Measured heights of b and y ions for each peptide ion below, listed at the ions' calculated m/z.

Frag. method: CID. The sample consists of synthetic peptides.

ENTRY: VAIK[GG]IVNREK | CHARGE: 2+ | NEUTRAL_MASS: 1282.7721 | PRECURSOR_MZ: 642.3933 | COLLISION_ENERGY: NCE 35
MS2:
1) (557.3406, 999) (y8++)
2) (758.4519, 619) (y6)
3) (500.7986, 529) (y7++)
4) (546.2994, 430) (y4)
5) (592.8591, 280) (y9++)
6) (1000.5898, 220) (y7)
7) (1137.6738, 200) (b9)
8) (526.3348, 190) (b4)
9) (432.2565, 170) (y3)
10) (569.3406, 150) (b9++)
11) (738.4872, 150) (b6)
12) (1008.6313, 120) (b8)
13) (1113.6738, 60) (y8)
14) (852.5302, 50) (b7)
15) (276.1554, 40) (y2)
16) (284.1969, 40) (b3)
17) (504.8193, 40) (b8++)
18) (645.3679, 40) (y5)
19) (369.7473, 30) (b6++)
20) (379.7296, 10) (y6++)
END

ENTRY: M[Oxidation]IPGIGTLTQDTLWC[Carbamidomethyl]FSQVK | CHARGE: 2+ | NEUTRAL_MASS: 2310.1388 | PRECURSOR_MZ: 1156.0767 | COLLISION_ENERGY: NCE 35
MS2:
1) (954.4502, 999) (y7)
2) (768.3709, 666) (y6)
3) (1028.5444, 666) (b10)
4) (1357.7031, 666) (b13)
5) (1543.7825, 666) (b14)
6) (528.2850, 333) (b5)
7) (799.4382, 333) (b8)
8) (1283.6089, 333) (y10)
9) (1512.7151, 333) (y12)
END

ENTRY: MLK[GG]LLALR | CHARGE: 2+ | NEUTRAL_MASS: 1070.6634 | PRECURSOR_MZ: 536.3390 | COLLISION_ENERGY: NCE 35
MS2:
1) (472.3242, 999) (y4)
2) (585.4083, 879) (y5)
3) (414.2767, 829) (y6++)
4) (470.8188, 829) (y7++)
5) (827.5461, 739) (y6)
6) (359.2401, 729) (y3)
7) (487.2697, 569) (b3)
8) (713.4379, 360) (b5)
9) (175.1190, 280) (y1)
10) (600.3538, 260) (b4)
11) (288.2030, 250) (y2)
12) (245.1318, 190) (b2)
13) (784.4750, 180) (b6)
14) (449.2831, 140) (b7++)
15) (897.5590, 130) (b7)
16) (357.2226, 70) (b5++)
17) (940.6302, 60) (y7)
18) (293.2078, 40) (y5++)
19) (392.7411, 40) (b6++)
20) (236.6657, 20) (y4++)
21) (300.6805, 20) (b4++)
END

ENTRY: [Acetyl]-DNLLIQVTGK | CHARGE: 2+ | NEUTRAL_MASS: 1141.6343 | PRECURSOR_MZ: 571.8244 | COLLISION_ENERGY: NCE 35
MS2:
1) (645.3930, 999) (y6)
2) (498.2558, 799) (b4)
3) (758.4771, 689) (y7)
4) (385.1718, 649) (b3)
5) (939.5146, 599) (b8)
6) (532.3090, 569) (y5)
7) (611.3399, 480) (b5)
8) (404.2504, 280) (y4)
9) (204.1343, 240) (y2)
10) (838.4669, 240) (b7)
11) (305.1819, 220) (y3)
12) (272.0877, 160) (b2)
13) (493.3057, 150) (y9++)
14) (996.5360, 100) (b9)
15) (436.2842, 70) (y8++)
16) (739.3985, 70) (b6)
17) (871.5612, 50) (y8)
END

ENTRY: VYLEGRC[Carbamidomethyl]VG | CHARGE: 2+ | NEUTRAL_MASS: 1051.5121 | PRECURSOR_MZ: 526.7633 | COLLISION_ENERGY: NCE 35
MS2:
1) (489.2473, 999) (b8++)
2) (790.3876, 410) (y7)
3) (263.1390, 270) (b2)
4) (395.6974, 240) (y7++)
5) (677.3035, 240) (y6)
6) (505.2657, 190) (b4)
7) (548.2609, 180) (y5)
8) (439.7131, 120) (b7++)
9) (376.2231, 110) (b3)
10) (477.2291, 80) (y8++)
11) (878.4189, 60) (b7)
12) (491.2395, 50) (y4)
13) (718.3882, 40) (b6)
14) (339.1554, 30) (y6++)
15) (335.1384, 20) (y3)
16) (562.2871, 20) (b5)
17) (175.1077, 10) (y2)
END

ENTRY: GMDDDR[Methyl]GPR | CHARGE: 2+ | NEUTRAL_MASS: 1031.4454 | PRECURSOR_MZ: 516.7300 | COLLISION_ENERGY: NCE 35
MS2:
1) (307.6721, 999) (y5++)
2) (250.1586, 909) (y4++)
3) (365.1855, 879) (y6++)
4) (499.3099, 460) (y4)
5) (422.6990, 400) (y7++)
6) (329.1932, 190) (y3)
7) (704.2668, 60) (b6)
8) (175.1190, 40) (y1)
9) (272.1717, 40) (y2)
10) (534.1500, 40) (b5)
11) (189.0692, 30) (b2)
12) (488.2193, 30) (y8++)
13) (761.2883, 30) (b7)
14) (844.3907, 30) (y7)
15) (858.3411, 30) (b8)
16) (304.0962, 10) (b3)
17) (419.1231, 10) (b4)
END

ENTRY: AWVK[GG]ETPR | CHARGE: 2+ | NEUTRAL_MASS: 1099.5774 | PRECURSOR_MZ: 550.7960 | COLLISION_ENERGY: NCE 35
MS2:
1) (422.2378, 999) (y6++)
2) (744.3999, 739) (y5)
3) (258.1237, 679) (b2)
4) (843.4683, 569) (y6)
5) (502.2620, 539) (y4)
6) (272.1717, 380) (y2)
7) (373.2194, 330) (y3)
8) (829.4203, 310) (b6)
9) (599.3300, 280) (b4)
10) (515.2775, 230) (y7++)
11) (357.1921, 200) (b3)
12) (728.3726, 150) (b5)
13) (372.7036, 130) (y5++)
14) (175.1190, 110) (y1)
15) (926.4730, 90) (b7)
16) (463.7402, 40) (b7++)
17) (300.1686, 20) (b4++)
18) (415.2138, 20) (b6++)
END

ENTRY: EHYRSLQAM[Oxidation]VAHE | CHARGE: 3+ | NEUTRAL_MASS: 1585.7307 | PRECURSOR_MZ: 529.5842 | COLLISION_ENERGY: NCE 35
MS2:
1) (660.8219, 999) (y11++)
2) (673.2974, 739) (y6)
3) (801.3560, 493) (y7)
4) (720.3461, 438) (b12++)
5) (579.2902, 383) (y10++)
6) (285.1194, 356) (y2)
7) (455.2249, 315) (y4)
8) (602.2603, 274) (y5)
9) (457.7276, 233) (b7++)
10) (356.1565, 205) (y3)
11) (401.1816, 178) (y7++)
12) (493.2462, 164) (b8++)
13) (337.1562, 137) (b5++)
14) (651.8166, 137) (b11++)
15) (301.6338, 96) (y5++)
16) (393.6983, 96) (b6++)
17) (267.1088, 82) (b2)
18) (501.2397, 68) (y9++)
19) (566.7639, 68) (b9++)
20) (616.2980, 68) (b10++)
21) (228.1161, 41) (y4++)
22) (430.1721, 41) (b3)
23) (729.3513, 41) (y12++)
24) (786.3893, 27) (b6)
25) (914.4400, 27) (y8)
END

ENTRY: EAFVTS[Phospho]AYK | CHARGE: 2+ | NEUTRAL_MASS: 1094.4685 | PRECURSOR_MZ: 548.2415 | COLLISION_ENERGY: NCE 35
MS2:
1) (649.2593, 999) (y5)
2) (448.2017, 250) (y7++)
3) (748.3277, 210) (y6)
4) (895.3961, 110) (y7)
5) (310.1761, 70) (y2)
6) (201.0870, 60) (b2)
7) (348.1554, 50) (b3)
8) (374.6675, 40) (y6++)
9) (447.2238, 40) (b4)
10) (381.2133, 20) (y3)
11) (483.7202, 20) (y8++)
12) (949.3703, 10) (b8)
END